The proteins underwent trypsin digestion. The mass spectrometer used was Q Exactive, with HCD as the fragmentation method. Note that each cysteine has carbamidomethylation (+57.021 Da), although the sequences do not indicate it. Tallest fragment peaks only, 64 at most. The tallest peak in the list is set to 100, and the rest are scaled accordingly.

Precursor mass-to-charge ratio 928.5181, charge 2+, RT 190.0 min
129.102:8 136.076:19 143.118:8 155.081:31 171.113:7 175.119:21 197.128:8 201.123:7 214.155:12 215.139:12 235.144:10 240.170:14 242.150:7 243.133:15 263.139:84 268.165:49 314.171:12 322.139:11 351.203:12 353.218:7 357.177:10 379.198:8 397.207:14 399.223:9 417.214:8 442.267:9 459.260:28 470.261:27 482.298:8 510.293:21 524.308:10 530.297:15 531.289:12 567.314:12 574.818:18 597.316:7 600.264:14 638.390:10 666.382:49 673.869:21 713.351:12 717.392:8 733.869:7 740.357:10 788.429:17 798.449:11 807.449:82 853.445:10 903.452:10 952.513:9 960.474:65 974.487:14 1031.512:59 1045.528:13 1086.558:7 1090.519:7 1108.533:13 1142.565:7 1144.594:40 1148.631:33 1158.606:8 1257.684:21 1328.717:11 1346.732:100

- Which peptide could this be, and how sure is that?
  IEPGLPTPVVITVYSDR
Confidence: 0.90

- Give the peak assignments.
  - 175.119: y1
- 740.357: y6
- 853.445: y7
- 952.513: y8
- 1148.631: y10
- 574.818: y10^2
- 1346.732: y12
- 673.869: y12^2
- 807.449: y15^2
- 243.133: b2
- 397.207: b4
- 510.293: b5
- 1328.717: y12-H2O
- 798.449: y15-H2O^2
- 379.198: b4-H2O
- 215.139: a2
- 482.298: a5
- 268.165: PGL internal
- 136.076: Y immonium

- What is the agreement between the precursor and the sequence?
  Taking 928.5118 as the calculated m/z, the error equals +6.7 ppm.